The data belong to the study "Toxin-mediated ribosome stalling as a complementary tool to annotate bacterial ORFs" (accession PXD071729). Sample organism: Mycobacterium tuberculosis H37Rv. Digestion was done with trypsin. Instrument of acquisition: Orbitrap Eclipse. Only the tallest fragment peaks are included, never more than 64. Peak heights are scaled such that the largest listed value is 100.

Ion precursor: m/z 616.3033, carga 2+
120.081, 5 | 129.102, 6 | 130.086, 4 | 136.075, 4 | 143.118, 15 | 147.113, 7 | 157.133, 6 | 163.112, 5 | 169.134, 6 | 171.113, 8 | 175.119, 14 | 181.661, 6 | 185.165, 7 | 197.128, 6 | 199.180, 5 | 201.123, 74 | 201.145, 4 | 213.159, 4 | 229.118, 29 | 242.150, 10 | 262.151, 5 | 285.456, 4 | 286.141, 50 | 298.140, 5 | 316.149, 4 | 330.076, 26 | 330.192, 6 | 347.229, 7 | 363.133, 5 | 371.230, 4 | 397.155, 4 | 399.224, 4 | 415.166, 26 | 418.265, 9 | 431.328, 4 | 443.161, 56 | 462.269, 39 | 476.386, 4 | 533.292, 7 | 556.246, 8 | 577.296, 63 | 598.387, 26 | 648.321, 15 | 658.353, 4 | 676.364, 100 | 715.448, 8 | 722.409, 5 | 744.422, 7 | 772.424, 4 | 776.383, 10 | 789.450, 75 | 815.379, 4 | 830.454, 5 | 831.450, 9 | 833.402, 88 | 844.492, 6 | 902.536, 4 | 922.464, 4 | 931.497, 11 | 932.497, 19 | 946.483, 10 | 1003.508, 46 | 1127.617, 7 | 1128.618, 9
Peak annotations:
175.119 y1
262.151 y2
462.269 y4
577.296 y5
676.364 y6
789.450 y7
902.536 y8
330.076 b3
443.161 b4
556.246 b5
658.353 y6-H2O
772.424 y7-NH3
415.166 a4
298.140 internal VDT-H2O
316.149 internal VDT
Proposed peptide: C[Pyro-carbamidomethyl]DALLVDTVSR
How sure: 0.70
Close rivals: n/a